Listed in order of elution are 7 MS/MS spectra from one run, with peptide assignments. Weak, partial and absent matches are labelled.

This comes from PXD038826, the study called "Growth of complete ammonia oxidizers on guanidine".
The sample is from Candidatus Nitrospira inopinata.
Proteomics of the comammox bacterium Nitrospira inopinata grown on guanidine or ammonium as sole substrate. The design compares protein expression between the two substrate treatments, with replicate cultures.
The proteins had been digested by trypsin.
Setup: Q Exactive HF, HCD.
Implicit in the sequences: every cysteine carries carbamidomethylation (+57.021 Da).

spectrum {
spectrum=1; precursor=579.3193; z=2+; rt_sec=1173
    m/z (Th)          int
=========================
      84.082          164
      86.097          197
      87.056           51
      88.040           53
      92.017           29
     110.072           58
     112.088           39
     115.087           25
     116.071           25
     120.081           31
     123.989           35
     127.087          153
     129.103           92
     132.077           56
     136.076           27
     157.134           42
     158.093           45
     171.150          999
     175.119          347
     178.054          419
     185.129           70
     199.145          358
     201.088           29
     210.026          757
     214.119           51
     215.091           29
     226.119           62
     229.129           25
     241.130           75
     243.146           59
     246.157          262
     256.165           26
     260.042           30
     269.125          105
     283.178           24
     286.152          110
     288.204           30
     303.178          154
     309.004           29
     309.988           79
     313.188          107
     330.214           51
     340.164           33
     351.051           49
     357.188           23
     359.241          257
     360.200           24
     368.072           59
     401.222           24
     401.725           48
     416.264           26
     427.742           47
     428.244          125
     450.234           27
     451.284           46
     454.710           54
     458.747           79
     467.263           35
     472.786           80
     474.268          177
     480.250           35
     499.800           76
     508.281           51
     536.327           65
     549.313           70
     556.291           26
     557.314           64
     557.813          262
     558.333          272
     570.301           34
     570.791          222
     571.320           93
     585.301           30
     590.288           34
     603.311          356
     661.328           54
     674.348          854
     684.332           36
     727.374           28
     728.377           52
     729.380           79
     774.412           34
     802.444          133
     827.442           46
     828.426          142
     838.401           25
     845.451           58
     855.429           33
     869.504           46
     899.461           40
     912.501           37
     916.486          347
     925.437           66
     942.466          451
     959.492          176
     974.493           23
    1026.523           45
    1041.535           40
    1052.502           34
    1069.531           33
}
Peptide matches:
- VVNK[+43.0058]AEDLAR (90%)
Modified residues: carbamylation on K4
Fragment matches:
mz,ion
86.10,L/I immonium
87.06,N immonium
88.04,D immonium
112.09,R-NH3 immonium
157.13,int. LA-CO
158.09,y1-NH3+
171.15,a2+
175.12,y1+
185.13,int. LA
199.15,b2+
201.09,int. AE
214.12,int. VN
229.13,y2-NH3+
243.15,int. K[+43.0058]A
246.16,y2+
286.15,int. NK[+43.0058]
313.19,b3+
357.19,int. NK[+43.0058]A
359.24,y3+
467.26,b4-NH3+
474.27,y4+
480.25,y8++
585.30,y5-H2O+
603.31,y5+
674.35,y6+
827.44,y7-H2O+
828.43,y7-NH3+
845.45,y7+
942.47,y8-NH3+
959.49,y8+
1041.54,y9-NH3+

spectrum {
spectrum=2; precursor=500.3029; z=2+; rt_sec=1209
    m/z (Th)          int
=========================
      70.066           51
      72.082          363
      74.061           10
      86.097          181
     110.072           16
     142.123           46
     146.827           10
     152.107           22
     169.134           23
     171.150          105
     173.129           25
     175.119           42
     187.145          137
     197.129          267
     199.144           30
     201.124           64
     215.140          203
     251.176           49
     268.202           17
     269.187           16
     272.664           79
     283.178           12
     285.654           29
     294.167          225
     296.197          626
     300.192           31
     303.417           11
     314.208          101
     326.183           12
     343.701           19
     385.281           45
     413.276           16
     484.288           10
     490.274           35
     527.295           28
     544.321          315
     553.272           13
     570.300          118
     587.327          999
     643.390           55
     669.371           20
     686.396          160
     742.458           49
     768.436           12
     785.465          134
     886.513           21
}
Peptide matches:
- LTVVPGK[+43.0058]SR (85%)
Modified residues: carbamylation on K7
Fragment matches:
mz,ion
70.07,P immonium
72.08,V immonium
74.06,T immonium
86.10,L/I immonium
171.15,int. VV-CO
173.13,int. TV-CO
175.12,y1+
187.15,a2+
197.13,b2-H2O+
199.14,int. VV
201.12,int. TV
215.14,b2+
285.65,y5-NH3++
294.17,y5++
296.20,b3-H2O+
300.19,int. TVV
314.21,b3+
326.18,int. PGK[+43.0058]
343.70,y6++
385.28,a4+
413.28,b4+
490.27,y4+
570.30,y5-NH3+
587.33,y5+
669.37,y6-NH3+
686.40,y6+
768.44,y7-NH3+
785.47,y7+
886.51,y8+

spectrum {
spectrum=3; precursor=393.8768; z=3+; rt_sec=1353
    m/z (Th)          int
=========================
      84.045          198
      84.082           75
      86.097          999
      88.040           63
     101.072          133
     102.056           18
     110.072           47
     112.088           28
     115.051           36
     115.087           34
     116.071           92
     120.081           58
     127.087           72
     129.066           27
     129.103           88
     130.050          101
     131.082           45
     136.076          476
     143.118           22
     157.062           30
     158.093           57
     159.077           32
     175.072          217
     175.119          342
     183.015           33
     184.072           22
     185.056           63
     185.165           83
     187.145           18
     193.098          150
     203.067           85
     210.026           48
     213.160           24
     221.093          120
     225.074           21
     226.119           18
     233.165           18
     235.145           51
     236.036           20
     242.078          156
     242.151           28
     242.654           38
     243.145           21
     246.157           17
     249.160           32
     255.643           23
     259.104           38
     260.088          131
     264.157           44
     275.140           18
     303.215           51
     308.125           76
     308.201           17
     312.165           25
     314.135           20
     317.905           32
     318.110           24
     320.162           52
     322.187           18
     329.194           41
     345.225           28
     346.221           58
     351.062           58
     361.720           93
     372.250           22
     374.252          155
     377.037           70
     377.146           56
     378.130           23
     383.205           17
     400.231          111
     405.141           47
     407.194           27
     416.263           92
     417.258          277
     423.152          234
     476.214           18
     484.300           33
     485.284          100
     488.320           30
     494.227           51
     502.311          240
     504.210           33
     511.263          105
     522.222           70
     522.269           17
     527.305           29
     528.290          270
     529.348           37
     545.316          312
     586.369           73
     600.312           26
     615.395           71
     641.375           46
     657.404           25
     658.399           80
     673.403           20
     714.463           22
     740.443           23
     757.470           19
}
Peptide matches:
- DSGYVIQAK[+43.0058]R (90%)
Modified residues: carbamylation on K9
Fragment matches:
mz,ion
84.05,Q-NH3 immonium
86.10,L/I immonium
88.04,a1+
101.07,Q immonium
112.09,R-NH3 immonium
136.08,Y immonium
158.09,y1-NH3+
175.07,a2+
175.12,y1+
185.06,b2-H2O+
185.17,int. VI-CO
193.10,int. GY-CO
203.07,b2+
213.16,int. VI
221.09,int. GY
242.08,b3-H2O+
242.15,int. IQ
243.15,int. AK[+43.0058]
260.09,b3+
308.13,int. SGY
320.16,int. GYV
329.19,y2-NH3+
346.22,y2+
400.23,y3-NH3+
405.14,b4-H2O+
407.19,int. SGYV
417.26,y3+
423.15,b4+
494.23,a5+
504.21,b5-H2O+
522.22,b5+
527.31,y4-H2O+
528.29,y4-NH3+
545.32,y4+
641.38,y5-NH3+
658.40,y5+
740.44,y6-NH3+
757.47,y6+

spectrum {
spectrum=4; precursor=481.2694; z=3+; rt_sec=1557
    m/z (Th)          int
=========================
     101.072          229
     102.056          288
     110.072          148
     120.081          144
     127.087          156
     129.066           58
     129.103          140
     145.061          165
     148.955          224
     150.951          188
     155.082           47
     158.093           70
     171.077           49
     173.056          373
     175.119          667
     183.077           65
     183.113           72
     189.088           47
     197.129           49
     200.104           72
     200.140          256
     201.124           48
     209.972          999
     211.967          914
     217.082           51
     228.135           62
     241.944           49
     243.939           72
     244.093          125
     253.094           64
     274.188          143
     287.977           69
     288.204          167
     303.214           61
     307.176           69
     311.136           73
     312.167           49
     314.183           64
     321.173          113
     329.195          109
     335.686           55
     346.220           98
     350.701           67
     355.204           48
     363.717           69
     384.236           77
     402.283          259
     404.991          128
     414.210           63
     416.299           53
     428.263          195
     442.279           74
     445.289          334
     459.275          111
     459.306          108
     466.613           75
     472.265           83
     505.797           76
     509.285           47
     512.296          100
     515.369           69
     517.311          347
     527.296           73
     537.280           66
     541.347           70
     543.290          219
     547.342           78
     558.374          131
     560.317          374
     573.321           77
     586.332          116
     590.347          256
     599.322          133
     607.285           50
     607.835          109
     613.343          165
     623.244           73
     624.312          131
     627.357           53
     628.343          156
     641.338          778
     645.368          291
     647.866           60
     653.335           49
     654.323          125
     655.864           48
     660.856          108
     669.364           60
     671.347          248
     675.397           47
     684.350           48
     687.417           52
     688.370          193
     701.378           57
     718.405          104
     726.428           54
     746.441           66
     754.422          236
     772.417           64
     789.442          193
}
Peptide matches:
- NLRQELQDVK[+43.0058]R (90%)
Modified residues: carbamylation on K10
Fragment matches:
mz,ion
101.07,Q immonium
102.06,E immonium
158.09,y1-NH3+
175.12,y1+
200.14,a2+
228.14,b2+
312.17,b5-H2O++
321.17,b5++
329.20,y2-NH3+
335.69,y5-H2O++
346.22,y2+
384.24,b3+
414.21,int. RQE
428.26,y3-NH3+
445.29,y3+
512.30,b4+
527.30,int. LRQE
543.29,y4-NH3+
560.32,y4+
599.32,y9-NH3++
607.84,y9++
613.34,a5+
624.31,b5-NH3+
641.34,b5+
655.86,y10-NH3++
671.35,y5-NH3+
688.37,y5+
726.43,a6+
754.42,b6+

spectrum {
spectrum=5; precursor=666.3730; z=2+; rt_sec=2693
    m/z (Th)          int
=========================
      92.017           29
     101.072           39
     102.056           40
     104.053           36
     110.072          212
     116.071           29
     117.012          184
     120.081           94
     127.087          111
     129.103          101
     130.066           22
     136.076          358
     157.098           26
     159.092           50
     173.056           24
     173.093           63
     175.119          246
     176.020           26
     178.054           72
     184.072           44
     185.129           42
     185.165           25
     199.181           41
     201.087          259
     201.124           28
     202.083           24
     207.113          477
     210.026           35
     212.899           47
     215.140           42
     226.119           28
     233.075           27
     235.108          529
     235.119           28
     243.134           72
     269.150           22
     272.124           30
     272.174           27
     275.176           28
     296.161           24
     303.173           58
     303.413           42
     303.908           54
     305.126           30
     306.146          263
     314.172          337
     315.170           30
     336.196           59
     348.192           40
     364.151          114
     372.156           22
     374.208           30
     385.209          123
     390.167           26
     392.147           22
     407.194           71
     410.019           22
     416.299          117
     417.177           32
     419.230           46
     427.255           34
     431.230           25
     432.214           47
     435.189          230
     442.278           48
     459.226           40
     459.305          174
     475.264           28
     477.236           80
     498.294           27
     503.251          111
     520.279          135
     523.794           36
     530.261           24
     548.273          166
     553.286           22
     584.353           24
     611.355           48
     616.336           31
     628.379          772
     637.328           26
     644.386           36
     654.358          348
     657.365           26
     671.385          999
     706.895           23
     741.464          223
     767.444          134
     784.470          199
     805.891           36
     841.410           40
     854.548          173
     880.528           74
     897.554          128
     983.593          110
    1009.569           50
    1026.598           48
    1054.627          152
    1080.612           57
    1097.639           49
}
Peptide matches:
- AYAELIPDLK[+43.0058]R (90%)
Modified residues: carbamylation on K10
Fragment matches:
mz,ion
102.06,E immonium
136.08,Y immonium
173.09,int. AE-CO
175.12,y1+
201.09,int. AE
207.11,a2+
215.14,int. EL-CO
235.11,b2+
243.13,int. EL
296.16,int. AEL-H2O
306.15,b3+
314.17,int. AEL
336.20,y5++
364.15,int. YAE
407.19,a4+
417.18,b4-H2O+
427.26,int. AELI
435.19,b4+
442.28,y3-NH3+
459.31,y3+
477.24,int. YAEL
520.28,a5+
530.26,b5-H2O+
548.27,b5+
654.36,y5-NH3+
657.37,prec-H2O++
671.39,y5+
767.44,y6-NH3+
784.47,y6+
880.53,y7-NH3+
897.55,y7+
1009.57,y8-NH3+
1026.60,y8+
1080.61,y9-NH3+
1097.64,y9+

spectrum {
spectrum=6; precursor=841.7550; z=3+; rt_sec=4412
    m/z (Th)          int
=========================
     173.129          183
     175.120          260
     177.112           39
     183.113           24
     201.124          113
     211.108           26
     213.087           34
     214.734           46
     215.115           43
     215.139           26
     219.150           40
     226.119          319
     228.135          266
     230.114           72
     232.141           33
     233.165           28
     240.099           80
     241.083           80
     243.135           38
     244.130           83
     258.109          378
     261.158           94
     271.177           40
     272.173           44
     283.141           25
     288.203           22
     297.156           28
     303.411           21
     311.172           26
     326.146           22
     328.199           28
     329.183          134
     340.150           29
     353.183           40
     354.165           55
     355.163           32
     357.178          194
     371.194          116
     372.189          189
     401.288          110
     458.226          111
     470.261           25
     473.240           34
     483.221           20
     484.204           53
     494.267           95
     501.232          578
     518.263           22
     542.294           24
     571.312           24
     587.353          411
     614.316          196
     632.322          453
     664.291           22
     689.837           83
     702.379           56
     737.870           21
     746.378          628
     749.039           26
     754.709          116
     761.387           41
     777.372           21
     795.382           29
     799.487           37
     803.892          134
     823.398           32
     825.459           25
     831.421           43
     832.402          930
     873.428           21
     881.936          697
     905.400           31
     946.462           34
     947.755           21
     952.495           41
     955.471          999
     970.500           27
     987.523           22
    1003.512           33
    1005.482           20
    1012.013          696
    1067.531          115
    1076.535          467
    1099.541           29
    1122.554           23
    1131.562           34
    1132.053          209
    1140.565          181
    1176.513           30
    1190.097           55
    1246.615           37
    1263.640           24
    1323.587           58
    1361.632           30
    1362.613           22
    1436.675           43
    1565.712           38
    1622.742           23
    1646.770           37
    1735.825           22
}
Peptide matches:
- [+43.0058]-TVQELFVGDLDFEREDGELLR (90%)
Modified residues: carbamylation on the N-terminus
Fragment matches:
mz,ion
175.12,y1+
215.14,int. EL-CO
226.12,b2-H2O+
228.14,int. VQ
230.11,int. QE-CO
240.10,int. QE-H2O
243.14,int. EL
244.13,b2+
258.11,int. QE
271.18,y2-NH3+
288.20,y2+
353.18,int. QEL-H2O
355.16,b3-NH3+
357.18,int. VQE
371.19,int. QEL
372.19,b3+
401.29,y3+
470.26,int. VQEL
473.24,a4+
483.22,b4-H2O+
484.20,b4-NH3+
494.27,y8++
501.23,b4+
518.26,int. QELF
587.35,y5+
614.32,b5+
632.32,y10++
689.84,y11++
702.38,y6+
737.87,y12-NH3++
746.38,y12++
761.39,b6+
795.38,y13-NH3++
803.89,y13++
823.40,y14-H2O++
831.42,y7+
832.40,y14++
873.43,y15-NH3++
881.94,y15++
946.46,y16-H2O++
955.47,y16++
970.50,y8-NH3+
987.52,y8+
1012.01,y17++
1067.53,y18-H2O++
1076.54,y18++
1099.54,y9-NH3+
1131.56,y19-H2O++
1132.05,y19-NH3++
1140.57,y19++
1190.10,y20++
1246.62,y10-NH3+
1263.64,y10+
1361.63,y11-NH3+
1646.77,y14-NH3+

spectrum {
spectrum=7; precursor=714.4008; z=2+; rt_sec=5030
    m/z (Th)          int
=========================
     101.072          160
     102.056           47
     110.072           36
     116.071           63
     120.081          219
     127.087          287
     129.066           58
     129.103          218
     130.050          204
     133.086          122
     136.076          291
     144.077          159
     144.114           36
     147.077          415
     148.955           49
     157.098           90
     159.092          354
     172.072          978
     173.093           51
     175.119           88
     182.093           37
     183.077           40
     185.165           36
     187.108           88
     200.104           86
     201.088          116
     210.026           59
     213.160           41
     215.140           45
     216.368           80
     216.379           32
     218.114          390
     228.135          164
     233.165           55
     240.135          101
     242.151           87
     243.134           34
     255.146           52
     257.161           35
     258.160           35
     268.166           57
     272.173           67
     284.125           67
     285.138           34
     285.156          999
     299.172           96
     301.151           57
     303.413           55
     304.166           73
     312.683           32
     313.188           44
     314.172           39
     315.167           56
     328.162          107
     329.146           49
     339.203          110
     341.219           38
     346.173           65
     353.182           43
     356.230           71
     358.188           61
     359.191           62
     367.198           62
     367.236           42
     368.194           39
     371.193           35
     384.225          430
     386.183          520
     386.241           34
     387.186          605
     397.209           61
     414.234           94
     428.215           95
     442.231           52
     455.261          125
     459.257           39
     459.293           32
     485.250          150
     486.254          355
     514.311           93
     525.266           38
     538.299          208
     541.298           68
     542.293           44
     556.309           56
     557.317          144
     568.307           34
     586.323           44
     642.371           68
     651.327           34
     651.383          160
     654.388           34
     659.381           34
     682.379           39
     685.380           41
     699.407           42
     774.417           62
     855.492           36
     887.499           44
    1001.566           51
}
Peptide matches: unassigned